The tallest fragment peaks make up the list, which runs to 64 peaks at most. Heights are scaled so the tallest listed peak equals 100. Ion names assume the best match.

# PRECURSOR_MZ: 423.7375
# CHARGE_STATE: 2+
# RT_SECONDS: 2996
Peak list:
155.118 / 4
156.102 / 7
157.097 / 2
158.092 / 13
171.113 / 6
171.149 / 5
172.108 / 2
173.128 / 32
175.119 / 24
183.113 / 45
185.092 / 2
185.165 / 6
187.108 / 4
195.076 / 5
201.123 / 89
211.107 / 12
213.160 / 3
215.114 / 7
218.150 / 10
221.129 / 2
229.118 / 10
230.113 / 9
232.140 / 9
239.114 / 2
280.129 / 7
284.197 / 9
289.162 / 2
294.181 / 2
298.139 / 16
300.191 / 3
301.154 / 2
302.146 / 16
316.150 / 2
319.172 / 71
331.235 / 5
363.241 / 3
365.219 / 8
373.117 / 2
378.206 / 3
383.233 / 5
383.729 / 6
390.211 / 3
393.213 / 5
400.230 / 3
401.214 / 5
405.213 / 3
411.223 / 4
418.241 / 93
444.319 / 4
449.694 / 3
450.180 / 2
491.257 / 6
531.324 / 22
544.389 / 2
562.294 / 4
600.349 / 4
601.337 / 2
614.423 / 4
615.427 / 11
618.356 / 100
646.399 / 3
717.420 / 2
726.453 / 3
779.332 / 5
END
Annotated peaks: 175.119 -> y1; 232.140 -> y2; 319.172 -> y3; 418.241 -> y4; 531.324 -> y5; 618.356 -> y6; 717.420 -> y7; 229.118 -> b2; 316.150 -> b3; 158.092 -> y1-NH3; 215.114 -> y2-NH3; 302.146 -> y3-NH3; 400.230 -> y4-H2O; 401.214 -> y4-NH3; 600.349 -> y6-H2O; 211.107 -> b2-H2O; 298.139 -> b3-H2O; 411.223 -> b4-H2O; 201.123 -> a2; 185.165 -> internal-LV-CO; 187.108 -> internal-VS; 213.160 -> internal-LV; 300.191 -> internal-VSL
Best hit: EVSLVSGR
ID confidence: 99%
Modified residues: none | Molecular formula: C35H63N11O13 | Precursor mass error: -0.3 ppm | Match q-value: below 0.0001 | Source protein: D-alanine--D-alanine ligase (ddl, Q5LU57) | Position in protein: 23-30 | Species: Ruegeria pomeroyi | Measured neutral mass: 845.460 Da | Order not shown by the fragments: none

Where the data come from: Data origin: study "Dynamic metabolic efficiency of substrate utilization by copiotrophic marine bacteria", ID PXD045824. The study covers Alteromonas macleodii and Ruegeria pomeroyi DSS-3. The sample: strain: DSS-3; material: cells; medium: acetate. Digestion enzyme: trypsin. Spectrometer: Orbitrap Fusion.